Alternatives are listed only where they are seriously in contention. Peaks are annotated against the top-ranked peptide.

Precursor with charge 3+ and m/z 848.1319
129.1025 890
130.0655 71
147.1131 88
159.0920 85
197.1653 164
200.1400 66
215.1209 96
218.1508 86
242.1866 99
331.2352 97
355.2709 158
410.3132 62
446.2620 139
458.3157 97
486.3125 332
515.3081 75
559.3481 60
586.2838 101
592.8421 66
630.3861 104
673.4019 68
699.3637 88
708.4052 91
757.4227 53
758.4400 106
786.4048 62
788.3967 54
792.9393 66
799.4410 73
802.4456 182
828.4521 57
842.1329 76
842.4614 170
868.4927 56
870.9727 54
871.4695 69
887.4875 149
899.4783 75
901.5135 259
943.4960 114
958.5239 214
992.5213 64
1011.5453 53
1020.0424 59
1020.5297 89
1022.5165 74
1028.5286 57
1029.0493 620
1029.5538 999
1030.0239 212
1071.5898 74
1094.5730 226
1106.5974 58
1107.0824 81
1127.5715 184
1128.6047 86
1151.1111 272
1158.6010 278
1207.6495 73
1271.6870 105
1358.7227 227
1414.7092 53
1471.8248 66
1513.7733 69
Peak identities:
147.1131  y1 +K
218.1508  y2 +A
331.2352  y3 +L
446.2620  y4 +D
559.3481  y5 +I
630.3861  y6 +A
758.4400  y7 +Q
887.4875  y8 +E
958.5239  y9 +A
1029.5538  y10 +A
1158.6010  y11 +E
1358.7227  y13 +SI
1471.8248  y14 +I
1029.0493  y20++
1094.5730  y21++ +M
1151.1111  y22++ +I
1207.6495  y23++ +I
242.1866  b2 +KI
355.2709  b3 +I
486.3125  b4 +M
799.4410  b7 +PTD
943.4960  b9 +GS
1071.5898  b10 +K
592.8421  b11++ +I
757.4227  b14++ +SIE
792.9393  b15++ +A
828.4521  b16++ +A
992.5213  b19++ +EQA
1106.5974  b21++ +ID
129.1025  y1-H2O
200.1400  y2-H2O
215.1209  y4-NH3++
1011.5453  y10-H2O
1020.0424  y20-H2O++
1020.5297  y20-NH3++
458.3157  a4
842.1329  prec-H2O+++
842.4614  prec-NH3+++
586.2838  int. PTDGSK
Rank 1: KIIMPTDGSKISIEAAEQAIDLAK
Est. probability: 0.99
PTMs: none
Molecular formula: C111H192N28O37S
Mass error: +0.6 ppm
Intensity explained: 73%
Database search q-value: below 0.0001
Source protein: Universal stress protein (Usp) (MMP0585, Q6LZN9)
Protein positions: 5-28
Protein's organism: Methanococcus maripaludis
Measured neutral mass: 2541.374 Da
Residues whose order the peaks leave open: P5-D7, G8-S9, S12-I13

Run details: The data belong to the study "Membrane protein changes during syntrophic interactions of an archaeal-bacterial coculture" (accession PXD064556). Species listed for the study: Nitratidesulfovibrio vulgaris str. Hildenborough and Methanococcus maripaludis S2. Enzyme used for proteolysis: trypsin. Measured on Orbitrap Exploris 480 (HCD).